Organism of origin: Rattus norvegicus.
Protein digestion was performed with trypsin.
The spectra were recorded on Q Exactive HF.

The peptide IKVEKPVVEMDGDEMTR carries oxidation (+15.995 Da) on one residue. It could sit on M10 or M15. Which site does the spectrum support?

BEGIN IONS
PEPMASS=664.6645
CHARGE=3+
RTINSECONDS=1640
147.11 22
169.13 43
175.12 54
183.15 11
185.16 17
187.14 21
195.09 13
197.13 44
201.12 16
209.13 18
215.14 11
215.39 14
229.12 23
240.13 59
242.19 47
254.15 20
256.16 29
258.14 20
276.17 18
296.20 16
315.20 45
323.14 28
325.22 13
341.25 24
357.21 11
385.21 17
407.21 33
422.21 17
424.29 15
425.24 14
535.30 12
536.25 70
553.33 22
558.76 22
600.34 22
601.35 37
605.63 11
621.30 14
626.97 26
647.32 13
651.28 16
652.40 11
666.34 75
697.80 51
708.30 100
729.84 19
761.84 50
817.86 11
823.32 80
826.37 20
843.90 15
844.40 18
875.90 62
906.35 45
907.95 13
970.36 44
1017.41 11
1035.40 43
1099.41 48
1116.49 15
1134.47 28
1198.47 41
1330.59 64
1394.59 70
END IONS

The modified site is M10, giving IKVEKPVVEM[+15.9949]DGDEMTR. There is a fit between y4 at 536.25, y6 at 708.30 and y7 at 823.32 and M10, and none between y4 at 536.25, y6 at 708.30 and y7 at 823.32 and M15.

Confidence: near certain
Annotated peaks: int(PV-CO) 169.13; y1 175.12; int(PV) 197.13; int(VE-CO) 201.12; int(VE) 229.12; int(EK-H2O) 240.13; b2 242.19; int(EK) 258.14; y2 276.17; int(PVV) 296.20; int(KPV) 325.22; b3 341.25; int(KVE) 357.21; y3 407.21; int(KPVV) 424.29; int(PVVE) 425.24; y4 536.25; y16 3+ 626.97; y5 651.28; y12 2+ 697.80; y6 708.30; y13-CH4SO 2+ 729.84; y13 2+ 761.84; y14-NH3 2+ 817.86; y7 823.32; y14 2+ 826.37; y15-CH4SO 2+ 843.90; y15-CH4SO 2+ M+1 844.40; y15 2+ 875.90; y8 970.36; y9-CH4SO 1035.40; y9 1099.41; y10-CH4SO 1134.47; y10 1198.47; y12-CH4SO 1330.59; y12 1394.59